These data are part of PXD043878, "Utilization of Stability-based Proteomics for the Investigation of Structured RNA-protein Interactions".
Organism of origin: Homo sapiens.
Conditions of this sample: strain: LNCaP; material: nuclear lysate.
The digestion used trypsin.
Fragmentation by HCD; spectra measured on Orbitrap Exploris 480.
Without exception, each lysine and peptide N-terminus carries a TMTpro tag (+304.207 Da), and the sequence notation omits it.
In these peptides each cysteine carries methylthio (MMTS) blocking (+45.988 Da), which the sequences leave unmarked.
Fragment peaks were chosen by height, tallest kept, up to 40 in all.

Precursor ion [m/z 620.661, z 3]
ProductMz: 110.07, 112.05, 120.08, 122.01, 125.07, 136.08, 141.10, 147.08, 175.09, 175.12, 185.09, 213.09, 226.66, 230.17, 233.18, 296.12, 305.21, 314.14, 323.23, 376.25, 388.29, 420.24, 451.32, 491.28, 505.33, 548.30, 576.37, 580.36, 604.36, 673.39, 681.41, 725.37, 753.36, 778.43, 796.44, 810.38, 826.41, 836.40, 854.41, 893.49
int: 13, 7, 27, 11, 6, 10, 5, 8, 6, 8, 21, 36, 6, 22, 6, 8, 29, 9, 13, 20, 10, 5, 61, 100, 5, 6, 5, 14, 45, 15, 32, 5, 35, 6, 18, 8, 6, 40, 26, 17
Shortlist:
* ADICTLPDTEK: 99%
Formula: C67[13C]14H136N14[15N]4O26S2
Calculated mass: 1858.9666 Da
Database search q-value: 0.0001
Species: Bos taurus
Peptide ends: one end was not made by the enzyme
Stretches of unproven order: none
Interpreted peaks: internal-PD-CO (185.09), internal-PD (213.09), internal-PDT-H2O (296.12), cleaved tag (305.21), internal-PDT (314.14), b(1) (376.25), y(1) (451.32), b(2) (491.28), a(3) (576.37), y(2) (580.36), b(3) (604.36), y(3) (681.41), a(4) (725.37), b(4) (753.36), y(4)-H2O (778.43), y(4) (796.44), a(5) (826.41), b(5)-H2O (836.40), b(5) (854.41), y(5) (893.49)